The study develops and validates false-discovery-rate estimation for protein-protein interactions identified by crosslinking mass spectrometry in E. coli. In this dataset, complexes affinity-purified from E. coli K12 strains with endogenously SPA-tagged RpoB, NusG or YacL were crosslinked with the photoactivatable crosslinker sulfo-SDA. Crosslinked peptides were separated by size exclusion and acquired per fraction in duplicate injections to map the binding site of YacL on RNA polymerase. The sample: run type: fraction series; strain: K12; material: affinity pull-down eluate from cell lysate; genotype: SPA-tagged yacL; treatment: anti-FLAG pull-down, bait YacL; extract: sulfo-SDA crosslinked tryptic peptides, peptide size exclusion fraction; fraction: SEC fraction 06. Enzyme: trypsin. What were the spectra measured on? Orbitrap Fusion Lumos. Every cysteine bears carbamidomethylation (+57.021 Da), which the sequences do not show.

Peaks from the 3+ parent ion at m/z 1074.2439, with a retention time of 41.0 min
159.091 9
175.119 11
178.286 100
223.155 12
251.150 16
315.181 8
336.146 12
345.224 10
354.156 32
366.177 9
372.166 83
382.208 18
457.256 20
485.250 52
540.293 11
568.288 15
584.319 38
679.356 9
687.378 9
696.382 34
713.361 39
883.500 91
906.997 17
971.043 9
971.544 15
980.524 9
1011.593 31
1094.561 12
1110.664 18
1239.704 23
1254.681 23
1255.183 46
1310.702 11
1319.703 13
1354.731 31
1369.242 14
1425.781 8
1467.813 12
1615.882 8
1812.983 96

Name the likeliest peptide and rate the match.
- FSHLVEPGLNWKPTFIDEVKPVNVEAVR (secure, 99%)

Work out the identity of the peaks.
- immonium W, 159.091
- y1, 175.119
- int. HL-CO, 223.155
- int. HL, 251.150
- int. WK, 315.181
- y3, 345.224
- b3-H2O, 354.156
- b3, 372.166
- int. PGLN, 382.208
- a4, 457.256
- b4, 485.250
- int. PGLNW, 568.288
- b5, 584.319
- y6, 687.378
- int. PGLNWK, 696.382
- b6, 713.361
- y8, 883.500
- y16(2+), 906.997
- y17(2+), 971.043
- y17(2+)+i, 971.544
- b9, 980.524
- y9, 1011.593
- b10, 1094.561
- y10, 1110.664
- y11, 1239.704
- y22(2+), 1254.681
- y22(2+)+i, 1255.183
- y23-NH3(2+), 1310.702
- y12, 1354.731
- y13, 1467.813
- y16, 1812.983

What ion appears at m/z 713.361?
The peak at m/z 713.361 is assigned to b6, which represents the first 6 residues (FSHLVE), charge 1+.

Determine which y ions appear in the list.
y1, y3, y6, y8, y9, y10, y11, y12, y13, y16, y17 and y22.

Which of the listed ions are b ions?
b3, b4, b5, b6, b9 and b10.

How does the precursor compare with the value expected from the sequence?
The error is +0.6 ppm relative to the theoretical m/z of 1074.2433.